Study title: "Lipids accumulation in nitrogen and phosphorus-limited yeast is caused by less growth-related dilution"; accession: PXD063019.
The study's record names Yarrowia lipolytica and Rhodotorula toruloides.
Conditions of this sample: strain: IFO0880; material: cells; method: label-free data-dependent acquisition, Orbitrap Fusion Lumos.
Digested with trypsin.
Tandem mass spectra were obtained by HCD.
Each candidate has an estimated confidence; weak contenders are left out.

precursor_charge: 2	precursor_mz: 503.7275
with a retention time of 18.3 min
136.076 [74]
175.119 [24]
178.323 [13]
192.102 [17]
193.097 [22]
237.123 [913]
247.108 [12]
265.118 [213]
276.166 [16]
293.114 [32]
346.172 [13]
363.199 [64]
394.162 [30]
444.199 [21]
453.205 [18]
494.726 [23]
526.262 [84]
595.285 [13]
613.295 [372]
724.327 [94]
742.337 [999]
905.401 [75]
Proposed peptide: TYESYSTR (confident, 99%)
Formula: C43H63N11O17
Mass error: +0.1 ppm
Backbone bonds with an ion: 7 of 7
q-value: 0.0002
Measured neutral mass: 1005.440 Da
Matched peaks:
- y1, 175.119
- y2, 276.166
- y3, 363.199
- y4, 526.262
- y5, 613.295
- y6, 742.337
- y7, 905.401
- y7^2+, 453.205
- b2, 265.118
- b3, 394.162
- y3-17, 346.172
- y5-18, 595.285
- y6-18, 724.327
- y7-18^2+, 444.199
- b2-18, 247.108
- a2, 237.123
- precursor-18^2+, 494.726
- internal-YE, 293.114
- Imm-Y, 136.076